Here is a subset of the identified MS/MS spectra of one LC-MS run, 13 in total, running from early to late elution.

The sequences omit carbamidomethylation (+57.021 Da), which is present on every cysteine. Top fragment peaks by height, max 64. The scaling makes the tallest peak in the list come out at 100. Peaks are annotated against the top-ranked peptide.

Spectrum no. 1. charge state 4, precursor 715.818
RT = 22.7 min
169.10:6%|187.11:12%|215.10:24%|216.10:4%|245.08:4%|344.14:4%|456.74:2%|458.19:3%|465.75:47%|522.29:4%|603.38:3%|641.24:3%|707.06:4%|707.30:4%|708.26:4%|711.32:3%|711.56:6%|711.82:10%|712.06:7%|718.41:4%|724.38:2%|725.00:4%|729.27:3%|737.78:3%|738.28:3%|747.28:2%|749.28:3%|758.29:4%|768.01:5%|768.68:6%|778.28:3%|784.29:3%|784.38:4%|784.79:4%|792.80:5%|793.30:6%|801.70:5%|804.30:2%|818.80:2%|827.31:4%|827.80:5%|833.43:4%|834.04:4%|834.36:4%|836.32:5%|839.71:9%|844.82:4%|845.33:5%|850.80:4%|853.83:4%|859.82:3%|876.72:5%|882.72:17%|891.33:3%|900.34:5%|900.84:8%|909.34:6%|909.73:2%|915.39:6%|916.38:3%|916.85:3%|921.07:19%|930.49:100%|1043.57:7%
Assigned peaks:
y5	603.38
y6	718.41
y7	833.43
y8	930.49
y8^2+	465.75
y9	1043.57
y9^2+	522.29
y19^3+	725.00
y20^3+	768.01
y21^3+	801.70
y22^3+	839.71
y23^3+	882.72
y24^3+	921.07
b2	215.10
b3	344.14
b4	458.19
b13^2+	758.29
b16^2+	909.34
y8-H2O^2+	456.74
b13-H2O^2+	749.28
b14-H2O^2+	792.80
b14-NH3^2+	793.30
b15-H2O^2+	836.32
b16-H2O^2+	900.34
a2	187.11
p-H2O^4+	711.32
p-NH3^4+	711.56
int(NT)	216.10
int(DE)	245.08
p-NH3^4+ M+1	711.82
p-NH3^4+ M+2	712.06
b16-H2O^2+ M+1	900.84
Interpretation: VDENTEENHCGETSSQIPDDTLNKK
ID confidence: very strong, 99%

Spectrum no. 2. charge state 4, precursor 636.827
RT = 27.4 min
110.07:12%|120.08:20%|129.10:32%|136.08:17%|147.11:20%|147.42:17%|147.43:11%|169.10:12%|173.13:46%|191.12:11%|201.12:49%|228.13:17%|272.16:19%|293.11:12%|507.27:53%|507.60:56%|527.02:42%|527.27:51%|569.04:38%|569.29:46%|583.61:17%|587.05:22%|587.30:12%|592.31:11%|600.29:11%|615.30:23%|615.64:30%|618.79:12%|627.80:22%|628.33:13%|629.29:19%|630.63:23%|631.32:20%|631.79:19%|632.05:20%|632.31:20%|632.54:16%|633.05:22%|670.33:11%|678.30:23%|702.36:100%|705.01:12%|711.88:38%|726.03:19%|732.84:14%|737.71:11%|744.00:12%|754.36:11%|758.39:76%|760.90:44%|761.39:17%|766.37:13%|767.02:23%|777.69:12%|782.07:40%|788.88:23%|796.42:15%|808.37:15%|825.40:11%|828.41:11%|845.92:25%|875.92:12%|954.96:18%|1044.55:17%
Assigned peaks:
y13^2+	711.88
y14^3+	507.27
y16^2+	875.92
y18^2+	954.96
y20^3+	702.36
y21^3+	726.03
y22^3+	758.39
y22^4+	569.04
y23^3+	782.07
b2	201.12
b3	272.16
a2	173.13
y14^3+ M+1	507.60
y22^4+ M+1	569.29
Interpretation: SLAPAPVGTCAPPEGVPACGRRPAR
ID confidence: strong, 90%

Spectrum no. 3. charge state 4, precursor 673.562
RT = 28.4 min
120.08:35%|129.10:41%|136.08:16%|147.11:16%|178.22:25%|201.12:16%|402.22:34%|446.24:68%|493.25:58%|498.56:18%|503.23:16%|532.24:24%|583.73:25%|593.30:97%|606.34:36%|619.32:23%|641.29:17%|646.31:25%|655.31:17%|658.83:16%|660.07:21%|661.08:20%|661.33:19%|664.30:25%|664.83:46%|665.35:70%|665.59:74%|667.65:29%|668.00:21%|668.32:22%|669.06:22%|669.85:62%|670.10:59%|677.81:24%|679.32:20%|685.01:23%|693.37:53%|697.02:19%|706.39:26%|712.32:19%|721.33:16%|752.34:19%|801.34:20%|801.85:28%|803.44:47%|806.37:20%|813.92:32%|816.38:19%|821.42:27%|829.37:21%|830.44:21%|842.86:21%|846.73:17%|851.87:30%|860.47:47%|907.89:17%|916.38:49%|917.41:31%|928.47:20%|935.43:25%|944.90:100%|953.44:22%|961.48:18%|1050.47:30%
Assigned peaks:
y4	446.24
y5	593.30
y6	706.39
y7	803.44
y7^2+	402.22
y8	860.47
b13^2+	677.81
b14^2+	721.33
b15^2+	801.34
b16^2+	851.87
b17^2+	916.38
b18^2+	944.90
b14-H2O^2+	712.32
b16-H2O^2+	842.86
p-H2O^4+	669.06
immonium F	120.08
immonium Y	136.08
b15^2+ M+1	801.85
Interpretation: SGPHSYGPARETNSCTEGPLFSSPR
ID confidence: strong, 90%

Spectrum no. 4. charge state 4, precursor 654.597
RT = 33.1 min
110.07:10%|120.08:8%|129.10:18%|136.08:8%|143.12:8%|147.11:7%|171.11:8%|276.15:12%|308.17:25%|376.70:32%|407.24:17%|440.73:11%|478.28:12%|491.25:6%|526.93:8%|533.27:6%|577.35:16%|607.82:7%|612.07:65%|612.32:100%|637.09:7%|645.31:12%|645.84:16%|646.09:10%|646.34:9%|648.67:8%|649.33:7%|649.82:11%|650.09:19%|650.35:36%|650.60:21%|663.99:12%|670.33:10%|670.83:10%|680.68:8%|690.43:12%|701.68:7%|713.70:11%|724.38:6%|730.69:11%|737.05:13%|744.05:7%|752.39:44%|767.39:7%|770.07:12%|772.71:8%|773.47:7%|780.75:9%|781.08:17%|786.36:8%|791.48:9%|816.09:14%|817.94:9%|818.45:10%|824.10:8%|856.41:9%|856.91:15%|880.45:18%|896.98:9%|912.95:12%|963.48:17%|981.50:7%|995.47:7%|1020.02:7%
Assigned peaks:
y1	147.11
y2	276.15
y6	752.39
y6^2+	376.70
y8	880.45
y8^2+	440.73
y9	981.50
y9^2+	491.25
y13^2+	670.33
y16^2+	856.41
y17^2+	912.95
y18^2+	963.48
y19^2+	1020.02
y21^3+	737.05
y22^3+	770.07
y23^4+	612.07
b2	171.11
b3	308.17
b4	407.24
b5	478.28
b6	577.35
b7	690.43
b8	791.48
b16^2+	817.94
b18^2+	896.98
b23^3+	780.75
y1-H2O	129.10
b8-H2O	773.47
a2	143.12
p-H2O^4+	650.09
p-NH3^4+	650.35
immonium H	110.07
y23^4+ M+1	612.32
p-NH3^4+ M+1	650.60
y13^2+ M+1	670.83
b23^3+ M+1	781.08
y16^2+ M+1	856.91
Interpretation: AVHVAVLTIDEKGTEATGAPHLEEK
ID confidence: very strong, 99%

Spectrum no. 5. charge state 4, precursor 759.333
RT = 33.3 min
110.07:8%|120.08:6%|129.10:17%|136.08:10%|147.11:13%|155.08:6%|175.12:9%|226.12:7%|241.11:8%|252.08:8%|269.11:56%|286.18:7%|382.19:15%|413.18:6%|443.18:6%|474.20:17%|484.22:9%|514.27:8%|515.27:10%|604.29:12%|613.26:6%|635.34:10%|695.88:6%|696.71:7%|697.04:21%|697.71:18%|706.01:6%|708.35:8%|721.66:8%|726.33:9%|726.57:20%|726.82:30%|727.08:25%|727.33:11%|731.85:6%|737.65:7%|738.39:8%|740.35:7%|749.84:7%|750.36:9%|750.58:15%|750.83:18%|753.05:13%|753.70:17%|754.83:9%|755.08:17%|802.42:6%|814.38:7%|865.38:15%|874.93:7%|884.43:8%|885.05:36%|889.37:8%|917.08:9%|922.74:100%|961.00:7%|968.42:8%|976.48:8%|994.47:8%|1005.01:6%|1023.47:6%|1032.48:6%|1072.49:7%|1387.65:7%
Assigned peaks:
y1	175.12
y8	865.38
y22^3+	885.05
y23^3+	922.74
y24^3+	968.42
y24^4+	726.57
b2	269.11
b3	382.19
b14^2+	889.37
a2	241.11
p-H2O^4+	754.83
p-NH3^4+	755.08
immonium H	110.07
immonium F	120.08
immonium Y	136.08
Interpretation: MHLGERPFCCTLCDKTYCDASGLSR
ID confidence: strong, 90%

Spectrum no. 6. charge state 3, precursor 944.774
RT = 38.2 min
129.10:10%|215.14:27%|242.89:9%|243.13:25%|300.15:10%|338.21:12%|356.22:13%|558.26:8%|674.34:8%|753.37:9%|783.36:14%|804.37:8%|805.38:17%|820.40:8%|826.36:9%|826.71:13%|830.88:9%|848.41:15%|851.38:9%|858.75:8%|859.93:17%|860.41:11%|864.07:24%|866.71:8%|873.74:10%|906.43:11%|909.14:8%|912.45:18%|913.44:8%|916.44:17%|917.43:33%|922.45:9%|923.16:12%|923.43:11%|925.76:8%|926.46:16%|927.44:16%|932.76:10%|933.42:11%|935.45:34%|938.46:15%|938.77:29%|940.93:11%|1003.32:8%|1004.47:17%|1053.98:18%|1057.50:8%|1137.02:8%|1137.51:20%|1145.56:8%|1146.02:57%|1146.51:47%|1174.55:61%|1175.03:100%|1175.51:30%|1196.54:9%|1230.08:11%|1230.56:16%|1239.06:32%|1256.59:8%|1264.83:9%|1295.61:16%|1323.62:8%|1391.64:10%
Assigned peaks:
y7	805.38
y8	906.43
y10	1137.51
y14^2+	783.36
y16^2+	940.93
y18^2+	1053.98
y20^2+	1146.02
y21^2+	1174.55
y22^2+	1239.06
y23^2+	1295.61
y23^3+	864.07
b2	243.13
b3	356.22
b15^2+	848.41
y1-H2O	129.10
y20-H2O^2+	1137.02
y22-NH3^2+	1230.56
b3-H2O	338.21
a2	215.14
p-H2O^3+	938.77
Interpretation: EILEGPSPEWETKAQACTPVEDMSK
ID confidence: strong, 90%

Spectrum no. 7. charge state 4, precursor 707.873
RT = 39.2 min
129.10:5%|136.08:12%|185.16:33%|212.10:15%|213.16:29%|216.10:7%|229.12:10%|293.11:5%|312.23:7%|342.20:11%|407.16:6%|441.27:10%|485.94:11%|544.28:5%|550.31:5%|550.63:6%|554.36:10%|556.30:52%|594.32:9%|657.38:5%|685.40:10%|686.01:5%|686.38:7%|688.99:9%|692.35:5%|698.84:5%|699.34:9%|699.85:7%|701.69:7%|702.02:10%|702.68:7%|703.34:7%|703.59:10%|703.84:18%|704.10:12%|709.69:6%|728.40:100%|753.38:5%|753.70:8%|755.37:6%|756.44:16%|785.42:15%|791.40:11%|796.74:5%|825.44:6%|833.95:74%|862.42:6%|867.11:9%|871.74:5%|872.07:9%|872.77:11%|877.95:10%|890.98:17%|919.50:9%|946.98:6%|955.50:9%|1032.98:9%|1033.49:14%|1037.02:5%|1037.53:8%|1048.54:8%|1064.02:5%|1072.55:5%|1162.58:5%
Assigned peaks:
y13^2+	728.40
y13^3+	485.94
y14^2+	785.42
y15^2+	833.95
y15^3+	556.30
y16^2+	890.98
y16^3+	594.32
y17^2+	955.50
y18^2+	1037.02
y19^2+	1072.55
y21^3+	796.74
y23^3+	872.77
b2	213.16
b3	312.23
b4	441.27
b5	554.36
b6	685.40
b7	756.44
b8	919.50
b9	1048.54
b10	1162.58
y1-H2O	129.10
y15-NH3^2+	825.44
y17-NH3^2+	946.98
y19-NH3^2+	1064.02
a2	185.16
int(NP)	212.10
int(QS)	216.10
int(VE)	229.12
int(YE)	293.11
int(IVE)	342.20
int(YEN)	407.16
immonium Y	136.08
Interpretation: VIVELMAYENPNPECQSAIKPLKGK
ID confidence: strong, 90%

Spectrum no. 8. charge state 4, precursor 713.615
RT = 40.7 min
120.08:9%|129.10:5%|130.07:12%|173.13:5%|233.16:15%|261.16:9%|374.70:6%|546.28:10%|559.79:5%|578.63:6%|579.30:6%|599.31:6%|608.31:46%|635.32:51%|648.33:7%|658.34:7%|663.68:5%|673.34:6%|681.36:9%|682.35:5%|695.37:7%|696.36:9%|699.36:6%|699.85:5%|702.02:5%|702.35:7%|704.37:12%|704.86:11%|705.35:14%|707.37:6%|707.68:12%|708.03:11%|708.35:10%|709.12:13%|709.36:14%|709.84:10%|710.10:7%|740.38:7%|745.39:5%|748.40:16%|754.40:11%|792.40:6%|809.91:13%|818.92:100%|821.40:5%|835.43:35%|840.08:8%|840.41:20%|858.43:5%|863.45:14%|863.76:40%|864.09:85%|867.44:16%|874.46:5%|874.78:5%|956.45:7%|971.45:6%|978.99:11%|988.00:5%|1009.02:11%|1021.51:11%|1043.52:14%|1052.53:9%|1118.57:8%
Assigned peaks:
y6	635.32
y7	748.40
y7^2+	374.70
y8	835.43
y9	1021.51
y10	1118.57
y10^2+	559.79
y11^2+	608.31
y23^3+	874.46
b13^2+	754.40
b14^2+	818.92
b14^3+	546.28
b15^2+	867.44
b15^3+	578.63
b17^2+	1009.02
b18^2+	1052.53
b18^3+	702.02
y1-H2O	129.10
y11-H2O^2+	599.31
b6-NH3	681.36
b13-H2O^2+	745.39
b14-H2O^2+	809.91
b15-H2O^2+	858.43
b18-H2O^2+	1043.52
p-H2O^4+	709.12
p-NH3^4+	709.36
b18^3+ M+1	702.35
Interpretation: ETPLTREDRPALQEPPWSLGCTGLK
ID confidence: strong, 90%

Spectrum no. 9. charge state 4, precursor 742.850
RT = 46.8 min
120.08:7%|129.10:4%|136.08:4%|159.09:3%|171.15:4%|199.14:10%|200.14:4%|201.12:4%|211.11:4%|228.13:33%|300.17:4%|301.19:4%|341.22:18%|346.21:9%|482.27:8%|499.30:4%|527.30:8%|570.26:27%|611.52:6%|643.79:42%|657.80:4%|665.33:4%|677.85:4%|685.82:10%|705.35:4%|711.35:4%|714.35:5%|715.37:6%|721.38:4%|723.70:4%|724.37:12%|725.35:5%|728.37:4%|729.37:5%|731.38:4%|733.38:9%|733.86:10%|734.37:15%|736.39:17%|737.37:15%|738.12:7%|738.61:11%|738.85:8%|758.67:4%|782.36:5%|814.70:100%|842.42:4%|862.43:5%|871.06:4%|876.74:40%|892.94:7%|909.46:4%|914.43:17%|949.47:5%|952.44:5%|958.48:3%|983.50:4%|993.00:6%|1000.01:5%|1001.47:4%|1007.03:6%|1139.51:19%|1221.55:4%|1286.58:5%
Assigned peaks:
y19^3+	758.67
y21^2+	1221.55
y21^3+	814.70
y22^3+	876.74
y22^4+	657.80
y23^3+	914.43
y24^3+	952.44
b2	228.13
b3	341.22
b4	527.30
b2-NH3	211.11
a2	200.14
a4	499.30
p-NH3^4+	738.61
int(IW)	300.17
immonium W	159.09
Interpretation: LNIWPAVQGACKQLEVCEHCVEGDR
ID confidence: strong, 90%

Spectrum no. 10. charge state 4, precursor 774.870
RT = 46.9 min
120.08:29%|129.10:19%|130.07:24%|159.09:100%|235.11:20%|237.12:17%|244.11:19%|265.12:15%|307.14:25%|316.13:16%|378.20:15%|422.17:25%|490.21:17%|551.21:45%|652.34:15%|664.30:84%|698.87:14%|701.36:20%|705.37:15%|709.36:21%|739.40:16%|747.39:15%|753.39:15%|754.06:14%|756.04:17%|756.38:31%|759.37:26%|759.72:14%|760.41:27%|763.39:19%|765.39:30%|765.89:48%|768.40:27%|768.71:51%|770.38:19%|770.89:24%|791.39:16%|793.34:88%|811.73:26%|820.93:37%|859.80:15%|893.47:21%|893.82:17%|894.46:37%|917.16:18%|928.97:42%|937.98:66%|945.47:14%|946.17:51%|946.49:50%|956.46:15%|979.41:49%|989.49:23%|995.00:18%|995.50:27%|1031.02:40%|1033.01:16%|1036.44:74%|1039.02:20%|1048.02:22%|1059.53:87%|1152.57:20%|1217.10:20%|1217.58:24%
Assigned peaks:
y2	307.14
y3	422.17
y4	551.21
y5	664.30
y6	793.34
y7	979.41
y7^2+	490.21
y8	1036.44
b2	265.12
b3	378.20
b12^2+	698.87
b13^2+	747.39
b14^2+	820.93
b15^2+	894.46
b16^2+	937.98
b17^2+	1031.02
b18^2+	1059.53
b19^2+	1152.57
b19^3+	768.71
b20^2+	1217.10
b20^3+	811.73
y1-H2O	129.10
b16-H2O^2+	928.97
a2	237.12
p-H2O^4+	770.38
int(FS)	235.11
int(WG)	244.11
int(WE)	316.13
immonium F	120.08
immonium W	159.09
Interpretation: TYIIKAKPDHNDPFFSWGWEIEDCK
ID confidence: very strong, 99%

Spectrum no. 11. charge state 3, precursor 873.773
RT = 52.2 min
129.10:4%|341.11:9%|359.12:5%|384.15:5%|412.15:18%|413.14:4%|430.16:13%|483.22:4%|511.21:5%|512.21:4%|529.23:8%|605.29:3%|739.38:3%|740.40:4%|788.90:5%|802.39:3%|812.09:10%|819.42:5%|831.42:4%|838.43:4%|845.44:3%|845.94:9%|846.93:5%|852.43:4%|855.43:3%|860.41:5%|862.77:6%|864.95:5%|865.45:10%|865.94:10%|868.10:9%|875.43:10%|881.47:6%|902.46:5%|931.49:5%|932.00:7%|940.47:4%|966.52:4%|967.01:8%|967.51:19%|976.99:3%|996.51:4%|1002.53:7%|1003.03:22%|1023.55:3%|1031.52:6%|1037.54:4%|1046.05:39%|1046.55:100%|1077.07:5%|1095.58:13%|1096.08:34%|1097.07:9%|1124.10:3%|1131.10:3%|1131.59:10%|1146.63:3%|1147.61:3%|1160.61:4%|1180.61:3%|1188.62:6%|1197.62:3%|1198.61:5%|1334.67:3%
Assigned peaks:
y12	1334.67
y14^2+	788.90
y15^2+	845.44
y17^2+	931.49
y18^2+	967.01
y19^2+	1002.53
y20^2+	1046.05
y21^2+	1095.58
y22^2+	1131.10
b3	359.12
b4	430.16
b5	529.23
y1-H2O	129.10
y20-NH3^2+	1037.54
b3-H2O	341.11
b4-H2O	412.15
b5-H2O	511.21
b5-NH3	512.21
p-NH3^3+	868.10
y18^2+ M+1	967.51
Interpretation: EDNAVSAATALLESEEDTISAVKQK
ID confidence: strong, 90%

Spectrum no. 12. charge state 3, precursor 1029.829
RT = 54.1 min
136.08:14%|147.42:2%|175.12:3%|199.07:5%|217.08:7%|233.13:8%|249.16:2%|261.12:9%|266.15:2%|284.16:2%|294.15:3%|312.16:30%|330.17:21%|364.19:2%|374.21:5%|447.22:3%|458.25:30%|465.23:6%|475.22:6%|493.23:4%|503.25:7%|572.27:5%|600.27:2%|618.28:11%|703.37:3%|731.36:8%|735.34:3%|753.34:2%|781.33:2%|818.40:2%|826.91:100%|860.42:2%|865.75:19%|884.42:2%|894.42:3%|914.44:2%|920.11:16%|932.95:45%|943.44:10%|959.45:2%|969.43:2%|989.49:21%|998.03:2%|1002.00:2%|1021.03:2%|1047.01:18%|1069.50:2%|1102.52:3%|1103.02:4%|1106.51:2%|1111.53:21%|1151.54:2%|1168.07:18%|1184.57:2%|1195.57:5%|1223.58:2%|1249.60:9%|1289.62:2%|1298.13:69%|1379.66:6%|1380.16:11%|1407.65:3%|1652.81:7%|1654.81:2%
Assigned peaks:
y1	175.12
y3	458.25
y13	1652.81
y13^2+	826.91
y14^2+	884.42
y15^2+	932.95
y16^2+	989.49
y17^2+	1047.01
y18^2+	1111.53
y19^2+	1168.07
y20^2+	1249.60
y21^2+	1298.13
y22^2+	1379.66
y22^3+	920.11
b2	217.08
b3	330.17
b4	493.23
b6	753.34
b10	1223.58
y7-NH3	969.43
y13-NH3^2+	818.40
y18-H2O^2+	1102.52
y21-NH3^2+	1289.62
b2-H2O	199.07
b3-H2O	312.16
b4-H2O	475.22
b5-H2O	572.27
b6-H2O	735.34
a4	465.23
int(YP-CO)	233.13
int(YP)	261.12
int(SIY)	364.19
int(IYP)	374.21
int(PYLE)	503.25
int(PYLED)	618.28
int(PYLEDI)	731.36
immonium Y	136.08
y18-H2O^2+ M+1	1103.02
y22^2+ M+1	1380.16
Interpretation: ESIYPYLEDIPDPGVNWIPCRDPWR
ID confidence: very strong, 99%

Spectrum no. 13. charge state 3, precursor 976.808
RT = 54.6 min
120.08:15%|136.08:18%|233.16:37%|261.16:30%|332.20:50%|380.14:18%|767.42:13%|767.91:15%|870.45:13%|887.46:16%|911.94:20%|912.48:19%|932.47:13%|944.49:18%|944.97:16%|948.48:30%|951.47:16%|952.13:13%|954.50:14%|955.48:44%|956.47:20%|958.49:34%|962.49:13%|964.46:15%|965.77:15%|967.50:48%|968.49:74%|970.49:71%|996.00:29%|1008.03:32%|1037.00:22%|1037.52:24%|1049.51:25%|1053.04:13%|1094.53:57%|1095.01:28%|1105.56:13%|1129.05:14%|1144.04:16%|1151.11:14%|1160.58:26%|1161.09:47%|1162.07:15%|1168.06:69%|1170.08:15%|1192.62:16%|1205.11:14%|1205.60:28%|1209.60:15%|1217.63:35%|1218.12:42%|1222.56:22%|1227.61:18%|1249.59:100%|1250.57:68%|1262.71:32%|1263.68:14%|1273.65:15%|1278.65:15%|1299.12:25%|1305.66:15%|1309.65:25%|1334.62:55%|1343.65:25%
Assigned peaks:
y11	1262.71
y14^2+	767.42
y16^2+	911.94
y17^2+	955.48
y18^2+	1037.00
y19^2+	1094.53
y20^2+	1168.06
y21^2+	1249.59
y22^2+	1299.12
y23^2+	1334.62
b2	261.16
b3	332.20
a2	233.16
immonium F	120.08
immonium Y	136.08
Interpretation: FIAVYFDYSCEGDVPGILDLSTKYR
ID confidence: strong, 90%

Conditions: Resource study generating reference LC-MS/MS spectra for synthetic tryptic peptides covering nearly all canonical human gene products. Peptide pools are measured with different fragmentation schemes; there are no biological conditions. Recorded for this sample: run type: standard. Fragmentation technique: HCD. Material: synthetic peptides.